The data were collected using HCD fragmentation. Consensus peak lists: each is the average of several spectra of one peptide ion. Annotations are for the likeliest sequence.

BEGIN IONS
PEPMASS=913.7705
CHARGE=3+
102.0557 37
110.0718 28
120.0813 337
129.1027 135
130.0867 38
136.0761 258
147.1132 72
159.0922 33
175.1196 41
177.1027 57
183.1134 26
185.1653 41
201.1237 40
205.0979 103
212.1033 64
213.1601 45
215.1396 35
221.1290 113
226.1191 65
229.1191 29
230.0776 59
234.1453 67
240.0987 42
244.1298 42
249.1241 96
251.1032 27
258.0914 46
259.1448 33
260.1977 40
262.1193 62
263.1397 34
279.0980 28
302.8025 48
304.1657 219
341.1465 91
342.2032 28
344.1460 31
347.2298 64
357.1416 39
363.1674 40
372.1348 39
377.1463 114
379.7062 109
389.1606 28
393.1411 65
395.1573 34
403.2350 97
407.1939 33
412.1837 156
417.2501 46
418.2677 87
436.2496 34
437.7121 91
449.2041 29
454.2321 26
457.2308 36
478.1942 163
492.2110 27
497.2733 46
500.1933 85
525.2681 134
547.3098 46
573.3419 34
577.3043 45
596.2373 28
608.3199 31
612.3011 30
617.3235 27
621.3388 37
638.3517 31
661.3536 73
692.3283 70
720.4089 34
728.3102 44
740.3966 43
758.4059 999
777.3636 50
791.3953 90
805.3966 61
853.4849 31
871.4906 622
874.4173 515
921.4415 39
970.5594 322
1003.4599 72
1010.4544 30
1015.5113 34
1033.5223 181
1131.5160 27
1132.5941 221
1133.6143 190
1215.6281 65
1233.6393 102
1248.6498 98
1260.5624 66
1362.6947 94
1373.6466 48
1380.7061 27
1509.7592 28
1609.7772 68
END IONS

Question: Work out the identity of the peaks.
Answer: 102.0557 imm E, 120.0813 imm F, 129.1027 y1-H2O+, 130.0867 y1-NH3+, 147.1132 y1+, 177.1027 a2+, 205.0979 b2+, 260.1977 y2+, 304.1657 b3+, 357.1416 PGSD internal, 372.1348 PC(cam)N internal, 403.2350 b4+, 412.1837 QEPG internal, 417.2501 VLGF internal, 437.7121 y8++, 500.1933 PC(cam)NQ internal, 573.3419 b6+, 720.4089 b7+, 777.3636 y7+, 874.4173 y8+, 1003.4599 y9+, 1010.4544 y17++, 1131.5160 y10+, 1260.5624 y11+, 1373.6466 y12+

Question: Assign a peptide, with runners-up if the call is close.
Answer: GFVVLGFPC(cam)NQFLEQEPGSDEEIK
ID confidence: 99%